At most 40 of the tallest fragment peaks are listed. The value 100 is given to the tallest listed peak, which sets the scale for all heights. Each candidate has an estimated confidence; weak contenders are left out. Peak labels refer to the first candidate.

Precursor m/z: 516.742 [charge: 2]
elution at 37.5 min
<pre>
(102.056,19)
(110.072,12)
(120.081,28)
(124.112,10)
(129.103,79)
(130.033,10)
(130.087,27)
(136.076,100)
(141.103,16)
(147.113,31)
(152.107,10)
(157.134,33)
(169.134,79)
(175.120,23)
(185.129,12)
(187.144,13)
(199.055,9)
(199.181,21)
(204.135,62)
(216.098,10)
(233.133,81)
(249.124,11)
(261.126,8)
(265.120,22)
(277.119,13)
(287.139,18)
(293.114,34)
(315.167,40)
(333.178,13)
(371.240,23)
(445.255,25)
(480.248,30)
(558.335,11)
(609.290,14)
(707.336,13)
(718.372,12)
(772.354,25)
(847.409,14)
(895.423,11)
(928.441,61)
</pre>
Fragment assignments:
102.06	immonium E
120.08	immonium F
129.10	y1-H2O
130.09	y1-NH3
136.08	immonium Y
147.11	y1
204.14	y2
233.13	a2
249.12	internal EF-CO
261.13	b2
265.12	internal YE-CO
277.12	internal EF
293.11	internal YE
315.17	y3-H2O
333.18	y3
480.25	y4
609.29	y5
772.35	y6
Ranked matches: {"M(ox)IYEFEGK": 0.99}
Modifications: oxidation on M1 | Elemental formula: C47H69N9O15S | Theoretical neutral mass: 1031.4634 Da | Share of listed intensity explained: 59% | Cleavages seen: 6 of 7

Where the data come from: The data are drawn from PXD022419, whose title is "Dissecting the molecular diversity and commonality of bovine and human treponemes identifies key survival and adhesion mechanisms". The sample: organism: Treponema sp. T19; material: cell pellet. The digesting enzyme was trypsin. These spectra were measured on Q Exactive.